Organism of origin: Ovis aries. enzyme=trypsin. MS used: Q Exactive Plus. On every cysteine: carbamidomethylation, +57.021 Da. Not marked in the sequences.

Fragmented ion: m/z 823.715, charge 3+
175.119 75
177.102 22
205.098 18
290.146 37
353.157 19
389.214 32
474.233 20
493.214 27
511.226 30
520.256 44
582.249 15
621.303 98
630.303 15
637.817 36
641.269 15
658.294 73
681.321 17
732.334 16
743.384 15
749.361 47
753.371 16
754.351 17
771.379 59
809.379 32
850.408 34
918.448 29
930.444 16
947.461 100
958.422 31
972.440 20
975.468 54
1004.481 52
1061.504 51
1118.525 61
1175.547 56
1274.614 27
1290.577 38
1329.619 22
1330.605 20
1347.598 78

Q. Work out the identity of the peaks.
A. 175.12 [y1 +R]; 290.15 [y2 +D]; 389.21 [y3 +V]; 520.26 [y4 +M]; 621.30 [y5 +T]; 749.36 [y6 +Q]; 850.41 [y7 +T]; 947.46 [y8 +P]; 474.23 [y8^2]; 1004.48 [y9 +G]; 1061.50 [y10 +G]; 1118.53 [y11 +G]; 1175.55 [y12 +G]; 1290.58 [y13 +D]; 1347.60 [y14 +G]; 353.16 [b3 +TNH]; 511.23 [b5 +SA]; 658.29 [b6 +F]; 771.38 [b7 +L]; 918.45 [b8 +F]; 975.47 [b9 +G]; 732.33 [y6-17]; 930.44 [y8-17]; 493.21 [b5-18]; 641.27 [b6-17]; 753.37 [b7-18]; 754.35 [b7-17]; 630.30 [a6]; 743.38 [a7]; 177.10 [internal FG-28]; 205.10 [internal FG]

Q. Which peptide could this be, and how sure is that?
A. TNHSAFLFGFGDGGGGPTQTMVDR
Confidence: 99%

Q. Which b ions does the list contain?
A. b3, b5, b6, b7, b8 and b9.

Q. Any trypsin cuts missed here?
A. No missed sites.

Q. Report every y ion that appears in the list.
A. y1, y2, y3, y4, y5, y6, y7, y8, y9, y10, y11, y12, y13 and y14.